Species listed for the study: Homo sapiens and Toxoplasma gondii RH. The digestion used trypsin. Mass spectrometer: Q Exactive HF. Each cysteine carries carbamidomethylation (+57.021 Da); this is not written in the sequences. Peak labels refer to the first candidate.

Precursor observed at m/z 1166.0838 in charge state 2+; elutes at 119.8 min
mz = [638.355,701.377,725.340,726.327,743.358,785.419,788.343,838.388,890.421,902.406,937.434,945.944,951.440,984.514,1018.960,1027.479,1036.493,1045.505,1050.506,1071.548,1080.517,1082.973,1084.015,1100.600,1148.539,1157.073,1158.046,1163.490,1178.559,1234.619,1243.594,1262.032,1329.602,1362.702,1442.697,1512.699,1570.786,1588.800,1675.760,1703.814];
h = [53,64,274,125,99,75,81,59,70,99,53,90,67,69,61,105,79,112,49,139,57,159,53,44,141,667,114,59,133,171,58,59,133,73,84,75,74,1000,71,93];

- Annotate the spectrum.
  638.355 [y5]; 785.419 [y6]; 984.514 [y8]; 1071.548 [y9]; 1234.619 [y10]; 1362.702 [y11]; 1588.800 [y13]; 1703.814 [y14]; 1045.505 [y17^2+]; 743.358 [b6]; 1036.493 [b17^2+]; 1570.786 [y13-H2O]; 725.340 [b6-H2O]; 726.327 [b6-NH3]; 951.440 [b8-H2O]; 1080.517 [b9-NH3]; 1243.594 [b10-NH3]; 945.944 [b16-H2O^2+]; 1027.479 [b17-H2O^2+]; 1084.015 [b18-H2O^2+]; 1157.073 [precursor-H2O^2+]

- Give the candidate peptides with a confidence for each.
  QLKEEDPEKYSAQFSQYIK
Reliability: high, 99%

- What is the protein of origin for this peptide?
  Ribosomal protein L5, putative (BN1205_011140, B9PV52, Toxoplasma gondii), residues 213 to 231.

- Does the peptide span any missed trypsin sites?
  Missed sites: 2, after K3 and K9.

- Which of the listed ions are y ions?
  y5, y6, y8, y9, y10, y11, y13, y14 and y17.

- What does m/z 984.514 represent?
  At m/z 984.514 the ion is y8, which denotes the last 8 residues (AQFSQYIK), charge 1+.